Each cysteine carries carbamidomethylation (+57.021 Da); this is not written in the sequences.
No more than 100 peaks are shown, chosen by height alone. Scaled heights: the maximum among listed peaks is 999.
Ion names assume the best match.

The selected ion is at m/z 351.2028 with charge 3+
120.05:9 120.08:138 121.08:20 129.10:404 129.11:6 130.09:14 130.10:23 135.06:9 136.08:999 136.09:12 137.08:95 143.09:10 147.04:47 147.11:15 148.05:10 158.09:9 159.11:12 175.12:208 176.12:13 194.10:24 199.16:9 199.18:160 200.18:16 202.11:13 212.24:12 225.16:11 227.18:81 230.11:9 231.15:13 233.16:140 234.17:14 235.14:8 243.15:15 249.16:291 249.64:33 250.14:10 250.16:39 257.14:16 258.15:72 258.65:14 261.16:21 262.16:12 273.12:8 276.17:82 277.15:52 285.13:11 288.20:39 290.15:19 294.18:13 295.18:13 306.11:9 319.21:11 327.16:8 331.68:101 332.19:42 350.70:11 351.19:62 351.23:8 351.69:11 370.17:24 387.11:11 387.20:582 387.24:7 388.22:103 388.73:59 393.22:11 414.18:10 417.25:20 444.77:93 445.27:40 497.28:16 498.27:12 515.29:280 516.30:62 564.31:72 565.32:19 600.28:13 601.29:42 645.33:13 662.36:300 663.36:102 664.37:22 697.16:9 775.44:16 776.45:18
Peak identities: y1 +R at 175.12, y2 +D at 290.15, y3 +P at 387.20, y3++ at 194.10, y4 +K at 515.29, y4++ at 258.15, y5 +F at 662.36, y5++ at 331.68, y6 +L at 775.44, y7++ +L at 444.77, b2 +YL at 277.15, y1-NH3 at 158.09, y2-NH3 at 273.12, y3-NH3 at 370.17, y4-H2O at 497.28, y4-NH3 at 498.27, y4-NH3++ at 249.64, y5-NH3 at 645.33, a2 at 249.16, int. LL-CO at 199.18, int. LL at 227.18, int. LF-CO at 233.16, int. LF at 261.16, int. FK at 276.17, immonium F at 120.08, immonium R at 129.11, immonium Y at 136.08, immonium F 13C at 121.08, immonium Y 13C at 137.08, y1 13C at 176.12, int. LL-CO 13C at 200.18, int. LF-CO 13C at 234.17, y4-NH3++ 13C at 250.14, a2 13C at 250.16, y4++ 13C at 258.65, y5++ 13C at 332.19, y7++ 13C at 445.27, y4 13C at 516.30, y5 13C at 663.36, y5 13C2 at 664.37
Top hit: YLLFKPDR
Confidence in the match: 0.99
Chemical formula: C51H78N12O12
Calculated mass: 1050.5862 Da
Error: +0.3 ppm
Bonds covered: 7 of 7
Neutral mass: 1050.587 Da
Residues the ladder does not order: none

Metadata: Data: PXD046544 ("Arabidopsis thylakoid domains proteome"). The sample material stems from Arabidopsis thaliana. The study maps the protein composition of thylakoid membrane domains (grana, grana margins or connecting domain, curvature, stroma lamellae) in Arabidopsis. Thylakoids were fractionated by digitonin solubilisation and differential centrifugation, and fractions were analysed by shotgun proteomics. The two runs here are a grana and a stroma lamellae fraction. Sample details: strain: Col-0; genotype: wild type; material: thylakoid stroma lamellae fraction. The enzyme used for digestion was trypsin. The instrument was Q Exactive, and the fragmentation method was HCD.